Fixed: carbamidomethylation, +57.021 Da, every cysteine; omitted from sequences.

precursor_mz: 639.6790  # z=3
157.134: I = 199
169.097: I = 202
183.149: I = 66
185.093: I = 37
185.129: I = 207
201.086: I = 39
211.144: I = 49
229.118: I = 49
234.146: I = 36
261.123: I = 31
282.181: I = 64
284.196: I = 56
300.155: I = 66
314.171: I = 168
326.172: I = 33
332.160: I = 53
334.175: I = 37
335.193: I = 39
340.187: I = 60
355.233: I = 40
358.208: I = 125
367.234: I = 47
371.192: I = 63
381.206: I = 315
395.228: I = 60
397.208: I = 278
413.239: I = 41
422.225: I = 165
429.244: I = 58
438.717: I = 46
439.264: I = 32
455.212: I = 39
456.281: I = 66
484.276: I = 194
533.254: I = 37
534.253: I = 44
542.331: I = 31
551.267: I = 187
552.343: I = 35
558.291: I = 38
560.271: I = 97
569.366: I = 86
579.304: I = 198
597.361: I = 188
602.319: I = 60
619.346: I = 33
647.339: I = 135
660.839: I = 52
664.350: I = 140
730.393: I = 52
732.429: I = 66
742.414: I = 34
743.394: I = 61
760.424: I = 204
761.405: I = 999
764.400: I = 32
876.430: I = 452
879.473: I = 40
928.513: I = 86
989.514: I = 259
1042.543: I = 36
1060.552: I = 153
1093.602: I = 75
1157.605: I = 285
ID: LAELGIYPAIDPLESTSK
Certainty: high
Monoisotopic mass: 1916.0143 Da
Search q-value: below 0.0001
Protein match: ATP synthase subunit beta (atpD, O67828)
Residues: 340-357
Observed mass: 1916.015 Da
Stretches of unproven order: L1-A2, L4-G5, S17-K18
Annotated peaks: y2+ (234.146), y3+ (335.193), y4+ (422.225), y5+ (551.267), y6+ (664.350), y7+ (761.405), y7++ (381.206), y8+ (876.430), y8++ (438.717), y9+ (989.514), y10+ (1060.552), y11+ (1157.605), y11++ (579.304), y12++ (660.839), b2+ (185.129), b3+ (314.171), b5+ (484.276), b6+ (597.361), b7+ (760.424), b9+ (928.513), y5-H2O+ (533.254), y7-H2O+ (743.394), y10-H2O+ (1042.543), b7-H2O+ (742.414), a2+ (157.134), a5+ (456.281), a6+ (569.366), a7+ (732.429), internal PA (169.097), internal PL-CO (183.149), internal AE (201.086), internal PL (211.144), internal ID (229.118), internal YP (261.123), internal PAI (282.181), internal LGI (284.196), internal ELG (300.155), internal IDP (326.172), internal YPA (332.160), internal GIY (334.175), internal PLE (340.187), internal AELG (371.192), internal PAID (397.208), internal ELGI (413.239), internal DPLE (455.212)

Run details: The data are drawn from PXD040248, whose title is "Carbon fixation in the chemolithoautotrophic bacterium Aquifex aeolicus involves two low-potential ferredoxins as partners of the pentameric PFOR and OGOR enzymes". The sample comes from Aquifex aeolicus. The peptides come from proteins digested with trypsin. Instrument: Q Exactive, HCD.